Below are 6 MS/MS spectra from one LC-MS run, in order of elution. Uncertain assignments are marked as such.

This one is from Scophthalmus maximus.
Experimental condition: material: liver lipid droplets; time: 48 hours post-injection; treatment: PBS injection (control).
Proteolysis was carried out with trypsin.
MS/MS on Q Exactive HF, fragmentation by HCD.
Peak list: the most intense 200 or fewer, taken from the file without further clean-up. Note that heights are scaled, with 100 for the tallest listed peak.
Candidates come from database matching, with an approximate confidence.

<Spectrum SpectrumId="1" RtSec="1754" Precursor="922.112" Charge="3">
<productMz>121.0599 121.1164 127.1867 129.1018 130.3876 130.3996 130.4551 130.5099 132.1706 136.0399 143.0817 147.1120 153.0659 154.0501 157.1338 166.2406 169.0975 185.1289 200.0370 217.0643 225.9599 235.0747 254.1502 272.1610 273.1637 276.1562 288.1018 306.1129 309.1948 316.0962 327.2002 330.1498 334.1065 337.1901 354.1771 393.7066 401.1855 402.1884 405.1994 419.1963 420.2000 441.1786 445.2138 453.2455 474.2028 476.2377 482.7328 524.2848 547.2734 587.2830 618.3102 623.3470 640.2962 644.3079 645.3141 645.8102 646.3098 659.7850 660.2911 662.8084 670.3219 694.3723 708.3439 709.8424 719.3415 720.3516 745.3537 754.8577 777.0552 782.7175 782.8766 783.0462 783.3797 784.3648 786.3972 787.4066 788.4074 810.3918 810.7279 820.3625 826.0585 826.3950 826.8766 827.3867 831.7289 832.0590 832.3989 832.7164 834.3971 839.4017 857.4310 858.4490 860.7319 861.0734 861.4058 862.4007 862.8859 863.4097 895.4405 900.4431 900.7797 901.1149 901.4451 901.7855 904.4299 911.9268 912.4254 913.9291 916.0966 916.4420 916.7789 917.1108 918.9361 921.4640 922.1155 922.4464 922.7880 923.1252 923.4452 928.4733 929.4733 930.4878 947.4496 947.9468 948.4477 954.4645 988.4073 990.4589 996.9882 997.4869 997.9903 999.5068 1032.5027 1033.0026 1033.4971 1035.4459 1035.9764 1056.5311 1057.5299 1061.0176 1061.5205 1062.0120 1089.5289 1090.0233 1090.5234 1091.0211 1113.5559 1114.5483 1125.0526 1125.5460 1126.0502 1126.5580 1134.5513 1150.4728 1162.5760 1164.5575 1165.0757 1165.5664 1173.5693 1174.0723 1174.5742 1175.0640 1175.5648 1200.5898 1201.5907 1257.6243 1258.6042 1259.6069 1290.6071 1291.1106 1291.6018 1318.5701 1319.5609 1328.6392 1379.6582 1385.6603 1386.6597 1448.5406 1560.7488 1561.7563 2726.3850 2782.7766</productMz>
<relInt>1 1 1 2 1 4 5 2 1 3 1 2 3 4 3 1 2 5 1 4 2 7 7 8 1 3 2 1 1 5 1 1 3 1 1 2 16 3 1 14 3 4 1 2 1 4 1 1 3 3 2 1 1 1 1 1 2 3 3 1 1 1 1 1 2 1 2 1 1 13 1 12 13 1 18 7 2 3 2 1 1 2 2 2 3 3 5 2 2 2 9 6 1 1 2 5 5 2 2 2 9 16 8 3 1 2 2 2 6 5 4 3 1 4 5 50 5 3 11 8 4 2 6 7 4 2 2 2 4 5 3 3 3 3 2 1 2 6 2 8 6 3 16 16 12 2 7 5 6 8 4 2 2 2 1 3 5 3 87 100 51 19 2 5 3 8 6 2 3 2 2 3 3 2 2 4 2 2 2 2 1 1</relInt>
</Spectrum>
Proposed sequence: no reliable match
Neutral mass: 2763.314 Da

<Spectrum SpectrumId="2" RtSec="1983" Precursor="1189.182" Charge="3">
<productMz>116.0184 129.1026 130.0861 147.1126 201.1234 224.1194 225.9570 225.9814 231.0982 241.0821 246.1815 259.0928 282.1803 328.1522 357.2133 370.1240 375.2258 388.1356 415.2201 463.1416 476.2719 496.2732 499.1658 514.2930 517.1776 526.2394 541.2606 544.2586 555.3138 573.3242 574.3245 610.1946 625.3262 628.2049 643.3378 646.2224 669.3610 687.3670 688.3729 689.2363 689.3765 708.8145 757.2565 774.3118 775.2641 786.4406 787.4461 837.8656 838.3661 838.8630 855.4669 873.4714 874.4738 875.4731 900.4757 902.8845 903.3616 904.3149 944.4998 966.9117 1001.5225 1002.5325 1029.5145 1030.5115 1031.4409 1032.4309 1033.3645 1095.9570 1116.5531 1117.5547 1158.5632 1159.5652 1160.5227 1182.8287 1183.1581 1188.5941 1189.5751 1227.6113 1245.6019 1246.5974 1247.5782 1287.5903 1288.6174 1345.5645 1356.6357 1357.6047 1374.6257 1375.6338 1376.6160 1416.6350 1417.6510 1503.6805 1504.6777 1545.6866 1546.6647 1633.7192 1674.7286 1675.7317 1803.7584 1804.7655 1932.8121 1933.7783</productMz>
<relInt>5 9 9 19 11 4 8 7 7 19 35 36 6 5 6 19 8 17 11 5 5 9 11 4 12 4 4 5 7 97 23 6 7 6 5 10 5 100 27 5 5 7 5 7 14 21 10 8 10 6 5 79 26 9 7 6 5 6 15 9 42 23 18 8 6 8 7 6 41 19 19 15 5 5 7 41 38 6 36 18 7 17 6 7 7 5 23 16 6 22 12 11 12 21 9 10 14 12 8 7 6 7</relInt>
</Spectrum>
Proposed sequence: VTVDVEKEEEEEEEEEEEEEDGASVNPTEVK at M+1, 0.99
Share of listed intensity explained: 81%
Neutral mass: 3564.524 Da (M+1 peak)
Peaks accounted for: 687.3670 is y6, 573.3242 is y5, 873.4714 is y8, 1001.5225 is y10, 1116.5531 is y11, 1245.6019 is y12, 259.0928 is int(EE), 246.1815 is y2, 688.3729 is y6 M+1, 874.4738 is y8 M+1, 1374.6257 is y13, 574.3245 is y5 M+1, 1002.5325 is y10 M+1, 1416.6350 is b12, 786.4406 is y7, 1545.6866 is b13, 147.1126 is y1, 241.0821 is int(EE-H2O), 1158.5632 is b10, 370.1240 is int(EEE-H2O), 1117.5547 is y11 M+1, 1029.5145 is b9, 1246.5974 is y12 M+1, 1287.5903 is b11, 388.1356 is int(EEE), 1375.6338 is y13 M+1, 944.4998 is y9, 1159.5652 is b10 M+1, 1674.7286 is b14, 517.1776 is int(EEEE), 1504.6777 is y14 M+1, 1675.7317 is b14 M+1, 415.2201 is b4, 1503.6805 is y14, 201.1234 is b2, 838.3661 is b14++ M+1, 787.4461 is y7 M+1, 129.1026 is y1-H2O, 966.9117 is b16++, 496.2732 is b5-H2O, 130.0861 is y1-NH3, 875.4731 is y8 M+2, 1803.7584 is b15, 375.2258 is y3, 1030.5115 is b9 M+1, 837.8656 is b14++, 231.0982 is int(TE), 625.3262 is b6-H2O, 1804.7655 is b15 M+1, 708.8145 is b12++, 900.4757 is b8, 555.3138 is y5-H2O, 1356.6357 is y13-H2O, 1183.1581 is prec-H2O+++ M+1, 1932.8121 is b16, 1095.9570 is b18++, 357.2133 is y3-H2O, 282.1803 is b3-H2O, 838.8630 is b14++ M+2, 1031.4409 is b17++, 1227.6113 is y12-H2O, 643.3378 is b6, 476.2719 is y4, 328.1522 is int(PTE), 1182.8287 is prec-H2O+++, 689.3765 is y6 M+2, 1357.6047 is y13-NH3, 669.3610 is y6-H2O, 855.4669 is y8-H2O, 514.2930 is b5

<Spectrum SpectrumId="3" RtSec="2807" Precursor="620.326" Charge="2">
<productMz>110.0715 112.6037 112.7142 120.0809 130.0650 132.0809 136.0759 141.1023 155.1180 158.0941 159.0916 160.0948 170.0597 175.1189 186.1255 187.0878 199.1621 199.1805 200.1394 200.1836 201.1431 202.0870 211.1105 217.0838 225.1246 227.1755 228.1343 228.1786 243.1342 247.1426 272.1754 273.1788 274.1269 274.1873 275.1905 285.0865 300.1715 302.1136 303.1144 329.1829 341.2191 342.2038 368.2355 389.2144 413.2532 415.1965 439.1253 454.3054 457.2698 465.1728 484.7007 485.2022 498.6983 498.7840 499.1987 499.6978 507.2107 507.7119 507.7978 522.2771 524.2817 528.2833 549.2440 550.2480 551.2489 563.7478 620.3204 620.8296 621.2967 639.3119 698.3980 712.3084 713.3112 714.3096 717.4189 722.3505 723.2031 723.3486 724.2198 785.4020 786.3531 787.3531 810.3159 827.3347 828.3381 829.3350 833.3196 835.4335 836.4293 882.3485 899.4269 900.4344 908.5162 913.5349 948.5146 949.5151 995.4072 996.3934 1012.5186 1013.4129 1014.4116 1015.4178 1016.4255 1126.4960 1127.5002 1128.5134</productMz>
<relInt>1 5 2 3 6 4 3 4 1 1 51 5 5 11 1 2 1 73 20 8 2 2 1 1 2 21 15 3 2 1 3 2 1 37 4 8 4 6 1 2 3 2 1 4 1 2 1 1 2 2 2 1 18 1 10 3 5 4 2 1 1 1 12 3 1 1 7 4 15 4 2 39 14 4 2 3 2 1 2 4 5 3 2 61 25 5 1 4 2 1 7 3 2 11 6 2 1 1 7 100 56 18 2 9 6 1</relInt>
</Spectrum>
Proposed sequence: [Carbamidomethyl]-GLLLM[Oxidation]DTTFR, 0.35
Neutral mass: 1238.637 Da
Peaks accounted for: 200.1394 is a2, 228.1343 is b2, 175.1189 is y1, 620.3204 is prec++, 899.4269 is y7, 1012.5186 is y8, 948.5146 is y8-CH4SO, 786.3531 is y6, 639.3119 is y5, 835.4335 is y7-CH4SO, 722.3505 is y6-CH4SO, 341.2191 is b3, 120.0809 is immonium F, 900.4344 is y7 M+1, 787.3531 is y6 M+1, 949.5151 is y8-CH4SO M+1, 201.1431 is a2 M+1, 836.4293 is y7-CH4SO M+1, 524.2817 is y4, 723.3486 is y6-CH4SO M+1, 454.3054 is b4, 158.0941 is y1-NH3

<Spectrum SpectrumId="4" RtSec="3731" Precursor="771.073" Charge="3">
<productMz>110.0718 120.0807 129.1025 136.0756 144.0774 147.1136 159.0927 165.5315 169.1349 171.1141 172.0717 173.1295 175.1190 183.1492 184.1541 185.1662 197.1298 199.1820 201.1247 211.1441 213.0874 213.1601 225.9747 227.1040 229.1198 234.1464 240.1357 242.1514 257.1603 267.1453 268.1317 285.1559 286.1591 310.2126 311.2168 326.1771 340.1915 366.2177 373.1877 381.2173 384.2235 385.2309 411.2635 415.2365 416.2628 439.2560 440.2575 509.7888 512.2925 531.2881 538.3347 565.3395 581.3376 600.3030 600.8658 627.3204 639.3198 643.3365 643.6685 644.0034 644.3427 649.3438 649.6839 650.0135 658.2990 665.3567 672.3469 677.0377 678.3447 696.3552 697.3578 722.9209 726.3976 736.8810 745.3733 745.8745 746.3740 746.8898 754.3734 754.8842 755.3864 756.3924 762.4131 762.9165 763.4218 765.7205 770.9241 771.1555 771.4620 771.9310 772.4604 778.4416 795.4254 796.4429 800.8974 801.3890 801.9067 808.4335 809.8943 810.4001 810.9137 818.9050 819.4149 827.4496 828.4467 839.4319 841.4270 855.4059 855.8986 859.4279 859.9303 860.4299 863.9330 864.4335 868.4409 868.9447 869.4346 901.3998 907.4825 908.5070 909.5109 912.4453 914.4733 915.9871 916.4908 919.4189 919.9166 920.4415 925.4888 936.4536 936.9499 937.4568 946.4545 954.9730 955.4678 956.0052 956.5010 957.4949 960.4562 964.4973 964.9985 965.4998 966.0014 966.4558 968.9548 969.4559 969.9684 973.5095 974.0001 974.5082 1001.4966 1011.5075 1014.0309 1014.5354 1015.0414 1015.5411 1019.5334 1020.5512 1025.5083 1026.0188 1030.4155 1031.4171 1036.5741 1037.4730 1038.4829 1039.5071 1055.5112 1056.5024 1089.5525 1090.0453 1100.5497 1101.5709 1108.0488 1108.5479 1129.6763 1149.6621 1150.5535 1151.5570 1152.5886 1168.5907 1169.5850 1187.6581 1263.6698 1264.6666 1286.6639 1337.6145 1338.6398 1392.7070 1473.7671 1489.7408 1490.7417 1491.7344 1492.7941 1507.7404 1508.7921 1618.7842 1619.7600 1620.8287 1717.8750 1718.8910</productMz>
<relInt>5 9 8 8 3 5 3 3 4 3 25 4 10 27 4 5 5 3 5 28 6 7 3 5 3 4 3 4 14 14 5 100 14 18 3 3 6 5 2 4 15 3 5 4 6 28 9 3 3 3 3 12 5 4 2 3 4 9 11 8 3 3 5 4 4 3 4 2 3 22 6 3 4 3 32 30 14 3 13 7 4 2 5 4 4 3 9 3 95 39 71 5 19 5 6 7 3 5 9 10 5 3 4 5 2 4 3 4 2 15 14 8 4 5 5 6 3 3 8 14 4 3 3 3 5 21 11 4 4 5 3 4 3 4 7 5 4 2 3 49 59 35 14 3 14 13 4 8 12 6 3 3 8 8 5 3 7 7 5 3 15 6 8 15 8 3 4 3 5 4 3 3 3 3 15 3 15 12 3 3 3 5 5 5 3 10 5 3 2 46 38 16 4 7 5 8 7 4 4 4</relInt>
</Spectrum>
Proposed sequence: no peptide assigned
Neutral mass: 2310.197 Da

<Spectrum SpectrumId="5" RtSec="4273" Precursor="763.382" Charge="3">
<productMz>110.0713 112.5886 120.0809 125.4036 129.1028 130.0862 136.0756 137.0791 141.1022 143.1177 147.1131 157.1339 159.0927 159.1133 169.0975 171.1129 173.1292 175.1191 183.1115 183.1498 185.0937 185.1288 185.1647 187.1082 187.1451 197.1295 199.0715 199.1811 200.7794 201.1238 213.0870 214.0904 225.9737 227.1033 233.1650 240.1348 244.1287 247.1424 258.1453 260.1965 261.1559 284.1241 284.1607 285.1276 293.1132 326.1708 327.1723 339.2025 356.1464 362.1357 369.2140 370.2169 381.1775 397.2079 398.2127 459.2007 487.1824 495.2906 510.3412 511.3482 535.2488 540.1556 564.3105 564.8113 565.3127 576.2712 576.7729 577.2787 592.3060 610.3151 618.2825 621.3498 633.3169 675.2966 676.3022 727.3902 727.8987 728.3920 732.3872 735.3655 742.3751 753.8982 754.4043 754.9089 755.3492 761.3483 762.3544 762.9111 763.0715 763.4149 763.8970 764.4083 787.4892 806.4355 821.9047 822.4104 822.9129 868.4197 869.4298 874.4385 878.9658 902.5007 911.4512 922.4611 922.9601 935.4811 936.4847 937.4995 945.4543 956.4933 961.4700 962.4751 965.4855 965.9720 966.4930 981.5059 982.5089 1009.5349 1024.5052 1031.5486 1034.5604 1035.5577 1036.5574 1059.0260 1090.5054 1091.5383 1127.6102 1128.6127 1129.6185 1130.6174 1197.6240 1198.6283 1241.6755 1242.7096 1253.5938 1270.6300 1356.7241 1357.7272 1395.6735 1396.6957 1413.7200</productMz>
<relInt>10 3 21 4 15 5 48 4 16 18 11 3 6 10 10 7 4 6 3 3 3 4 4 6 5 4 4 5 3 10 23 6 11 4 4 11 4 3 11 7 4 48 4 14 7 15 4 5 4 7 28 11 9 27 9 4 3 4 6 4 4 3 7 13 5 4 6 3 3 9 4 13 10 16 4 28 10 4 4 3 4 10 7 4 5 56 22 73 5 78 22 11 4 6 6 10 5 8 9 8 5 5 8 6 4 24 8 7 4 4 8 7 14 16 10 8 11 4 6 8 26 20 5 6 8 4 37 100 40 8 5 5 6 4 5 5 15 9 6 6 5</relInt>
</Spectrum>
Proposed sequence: IGPGGLDPVEVYESLPEEMQK at M+1, 0.99
Share of listed intensity explained: 26%
Neutral mass: 2287.124 Da (M+1 peak)
Peaks accounted for: 761.3483 is y6, 136.0756 is immonium Y, 1034.5604 is b11, 935.4811 is b10, 762.3544 is y6 M+1, 1035.5577 is b11 M+1, 143.1177 is a2, 129.1028 is y1-H2O, 326.1708 is int(LDP), 258.1453 is y2-NH3, 147.1131 is y1, 381.1775 is y6++, 610.3151 is b7, 936.4847 is b10 M+1, 961.4700 is y8, 1090.5054 is y9, 874.4385 is y7, 962.4751 is y8 M+1, 171.1129 is b2, 1395.6735 is b14-H2O, 1059.0260 is y19++, 806.4355 is b9, 1253.5938 is y10, 1036.5574 is b11 M+2, 1198.6283 is b12 M+1, 1197.6240 is b12, 130.0862 is y1-NH3, 356.1464 is int(PEE), 495.2906 is b6, 535.2488 is y4, 618.2825 is y10-H2O++, 327.1723 is int(LDP) M+1, 137.0791 is immonium Y M+1, 487.1824 is int(PEEM), 592.3060 is b7-H2O

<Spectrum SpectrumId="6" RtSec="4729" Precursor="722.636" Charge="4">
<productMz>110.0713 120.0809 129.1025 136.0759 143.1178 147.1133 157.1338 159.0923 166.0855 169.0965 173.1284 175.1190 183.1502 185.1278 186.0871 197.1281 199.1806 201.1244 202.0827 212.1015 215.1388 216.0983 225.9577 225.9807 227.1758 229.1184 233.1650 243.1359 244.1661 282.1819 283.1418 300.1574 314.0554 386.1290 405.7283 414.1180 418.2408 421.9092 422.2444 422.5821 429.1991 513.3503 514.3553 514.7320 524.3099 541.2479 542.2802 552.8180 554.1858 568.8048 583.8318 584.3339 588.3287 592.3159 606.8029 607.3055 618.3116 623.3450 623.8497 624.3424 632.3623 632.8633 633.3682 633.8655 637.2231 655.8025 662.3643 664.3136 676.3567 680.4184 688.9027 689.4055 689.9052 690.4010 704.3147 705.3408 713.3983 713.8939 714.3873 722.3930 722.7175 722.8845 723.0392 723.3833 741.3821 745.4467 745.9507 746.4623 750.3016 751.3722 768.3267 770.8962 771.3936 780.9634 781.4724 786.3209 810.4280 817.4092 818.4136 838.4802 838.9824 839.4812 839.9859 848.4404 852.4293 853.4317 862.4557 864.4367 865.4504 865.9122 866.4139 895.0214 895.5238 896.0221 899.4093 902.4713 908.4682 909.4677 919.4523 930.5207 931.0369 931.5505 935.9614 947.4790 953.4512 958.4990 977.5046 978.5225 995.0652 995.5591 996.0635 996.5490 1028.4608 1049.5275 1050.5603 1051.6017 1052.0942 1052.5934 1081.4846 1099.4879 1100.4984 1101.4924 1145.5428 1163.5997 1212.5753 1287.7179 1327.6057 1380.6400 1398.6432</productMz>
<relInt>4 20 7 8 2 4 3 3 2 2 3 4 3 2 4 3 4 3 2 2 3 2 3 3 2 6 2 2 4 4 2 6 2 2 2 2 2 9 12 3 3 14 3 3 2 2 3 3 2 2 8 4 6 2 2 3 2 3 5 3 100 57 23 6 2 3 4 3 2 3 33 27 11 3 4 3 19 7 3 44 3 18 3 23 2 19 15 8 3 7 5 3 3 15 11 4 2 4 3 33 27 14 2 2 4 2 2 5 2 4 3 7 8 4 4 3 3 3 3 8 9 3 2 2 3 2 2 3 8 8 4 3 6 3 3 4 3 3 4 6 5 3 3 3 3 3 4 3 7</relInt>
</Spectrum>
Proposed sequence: DGN[Ammonia-loss]GSGTTLLEALDAILPPSRPTDKPLR, 0.35
Neutral mass: 2886.515 Da
Peaks accounted for: 632.3623 is y11++, 632.8633 is y11++ M+1, 688.9027 is y12++, 838.4802 is y15++, 689.4055 is y12++ M+1, 838.9824 is y15++ M+1, 633.3682 is y11++ M+2, 745.4467 is y13++, 780.9634 is y14++, 745.9507 is y13++ M+1, 839.4812 is y15++ M+2, 513.3503 is y4, 422.2444 is y11+++ M+1, 689.9052 is y12++ M+2, 421.9092 is y11+++, 583.8318 is y10++, 995.0652 is y18++, 995.5591 is y18++ M+1, 895.5238 is y16++ M+1, 1398.6432 is b15, 895.0214 is y16++, 1099.4879 is b12, 300.1574 is int(ALD), 1028.4608 is b11, 229.1184 is int(LD), 633.8655 is y11++ M+3, 1100.4984 is b12 M+1, 623.8497 is y11-NH3++, 899.4093 is b10, 996.0635 is y18++ M+2, 199.1806 is int(LL-CO), 896.0221 is y16++ M+2, 1081.4846 is b12-H2O, 1051.6017 is y19++, 786.3209 is b9, 1327.6057 is b14, 175.1190 is y1, 584.3339 is y10++ M+1, 201.1244 is int(LD-CO), 1052.0942 is y19++ M+1, 215.1388 is int(TL), 1052.5934 is y19++ M+2, 422.5821 is y11+++ M+2, 1380.6400 is b15-H2O, 690.4010 is y12++ M+3, 429.1991 is int(EALD), 197.1281 is int(TL-H2O), 157.1338 is int(AL-CO), 514.3553 is y4 M+1, 1101.4924 is b12 M+2, 1212.5753 is b13, 227.1758 is int(LL), 243.1359 is int(LE), 185.1278 is int(AL), 839.9859 is y15++ M+3, 202.0827 is int(GSG), 554.1858 is b7-H2O